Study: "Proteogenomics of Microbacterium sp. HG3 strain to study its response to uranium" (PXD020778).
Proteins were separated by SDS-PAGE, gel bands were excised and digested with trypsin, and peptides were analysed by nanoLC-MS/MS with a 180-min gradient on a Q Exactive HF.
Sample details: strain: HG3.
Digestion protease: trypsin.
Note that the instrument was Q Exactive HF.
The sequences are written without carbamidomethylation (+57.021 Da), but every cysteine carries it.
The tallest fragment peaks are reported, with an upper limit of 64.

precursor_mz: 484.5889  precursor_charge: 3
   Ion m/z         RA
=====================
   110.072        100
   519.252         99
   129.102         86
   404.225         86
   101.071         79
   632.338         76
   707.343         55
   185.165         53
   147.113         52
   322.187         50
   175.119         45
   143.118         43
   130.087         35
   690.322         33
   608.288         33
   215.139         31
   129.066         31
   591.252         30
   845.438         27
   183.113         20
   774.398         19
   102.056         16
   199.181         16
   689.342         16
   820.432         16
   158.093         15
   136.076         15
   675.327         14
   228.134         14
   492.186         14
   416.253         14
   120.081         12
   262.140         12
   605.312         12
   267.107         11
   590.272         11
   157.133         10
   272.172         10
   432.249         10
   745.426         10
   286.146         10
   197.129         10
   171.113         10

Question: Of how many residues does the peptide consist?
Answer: The peptide has 13 residues.

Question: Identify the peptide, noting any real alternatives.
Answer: QQHDVVIIDTAGR
Posterior probability: 90%

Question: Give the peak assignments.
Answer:
* 101.071 = a1
* 110.072 = imm H
* 158.093 = y1-17
* 175.119 = y1
* 286.146 = y3-17
* 404.225 = y4
* 492.186 = b4-17
* 519.252 = y5
* 590.272 = b5-18
* 591.252 = b5-17
* 608.288 = b5
* 632.338 = y6
* 689.342 = b6-18
* 690.322 = b6-17
* 707.343 = b6
* 745.426 = y7
* 820.432 = b7
Likely co-fragmented peptide: GAVIEHAVNEGLDK (3+), giving b2 129.066, y1 147.113, b3 228.134, y2 262.140, y4 432.249, y6 675.327, y7 774.398, y8 845.438